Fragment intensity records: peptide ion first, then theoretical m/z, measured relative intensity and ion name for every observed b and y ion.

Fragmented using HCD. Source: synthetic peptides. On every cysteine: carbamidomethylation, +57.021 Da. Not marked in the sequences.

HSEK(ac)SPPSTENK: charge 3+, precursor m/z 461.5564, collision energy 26
147.11; 3 y1
225.10; 7 b2
261.16; 10 y2
262.63; 17 b4(2+)
306.14; 20 b5(2+)
338.17; 10 y6(2+)
354.14; 4 b3
354.67; 3 b6(2+)
386.70; 100 y7(2+)
390.20; 2 y3
430.21; 2 y8(2+)
491.25; 6 y4
524.25; 22 b4
578.28; 20 y5
611.28; 73 b5
675.33; 88 y6
772.38; 39 y7
859.42; 2 y8

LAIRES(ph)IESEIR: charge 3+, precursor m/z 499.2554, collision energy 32
175.12; 59 y1
185.13; 42 b2
288.20; 100 y2
417.25; 20 y3
504.28; 97 y4
633.32; 60 y5
656.32; 81 y10(2+)
691.84; 94 y11(2+)

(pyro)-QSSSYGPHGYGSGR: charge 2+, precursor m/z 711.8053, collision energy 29
175.12; 9 y1
232.14; 6 y2
286.10; 2 b3
319.17; 5 y3
367.17; 19 y7(2+)
373.14; 19 b4
376.19; 42 y4
415.70; 28 y8(2+)
444.21; 59 y9(2+)
525.74; 31 y10(2+)
536.20; 7 b5
539.26; 22 y5
569.26; 14 y11(2+)
593.22; 12 b6
596.28; 100 y6
612.77; 9 y12(2+)
733.34; 19 y7
827.33; 32 b8
830.39; 44 y8
884.35; 12 b9
887.41; 64 y9
1047.42; 12 b10
1050.48; 8 y10
1104.44; 4 b11
1191.47; 3 b12

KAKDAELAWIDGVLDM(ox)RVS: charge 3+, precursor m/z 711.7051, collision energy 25
106.05; 3 y1
200.14; 1 b2
205.12; 3 y2
328.23; 1 b3
361.22; 7 y3
368.69; 17 y6(2+)
378.72; 3 b7(2+)
414.23; 12 b8(2+)
418.22; 6 y7(2+)
443.26; 3 b4
446.73; 7 y8(2+)
504.24; 7 y9(2+)
507.27; 80 b9(2+)
508.25; 29 y4
514.30; 4 b5
560.79; 13 y10(2+)
563.82; 55 b10(2+)
621.33; 70 b11(2+)
623.28; 62 y5
643.34; 13 b6
649.84; 29 b12(2+)
653.83; 14 y11(2+)
689.35; 3 y12(2+)
699.37; 61 b13(2+)
736.37; 100 y6
755.92; 26 b14(2+)
756.43; 33 b7
813.43; 12 b15(2+)
827.46; 49 b8
835.43; 14 y7
886.95; 3 b16(2+)
892.46; 46 y8
903.44; 3 y16(2+)
965.00; 4 b17(2+)
1003.01; 1 y18(2+)
1007.48; 85 y9
1013.54; 42 b9
1014.53; 17 b18(2+)
1120.57; 19 y10
1126.63; 7 b10
1241.65; 4 b11
1298.67; 3 b12
1306.65; 3 y11
1397.74; 1 b13

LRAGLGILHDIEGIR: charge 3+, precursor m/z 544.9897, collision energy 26
420.22; 100 y7(2+)
466.30; 40 b9(2+)
476.76; 40 y8(2+)
523.81; 80 b10(2+)
568.36; 20 b6
587.35; 40 y5
681.44; 80 b7
702.38; 100 y6
794.52; 100 b8
839.44; 60 y7

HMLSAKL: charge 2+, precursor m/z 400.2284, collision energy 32
132.10; 35 y1
235.12; 2 b4(2+)
260.20; 24 y2
269.11; 100 b2
331.23; 6 y3
334.68; 10 b6(2+)
382.19; 30 b3
418.27; 15 y4
469.22; 25 b4
531.35; 6 y5
540.26; 25 b5
662.39; 9 y6
668.35; 6 b6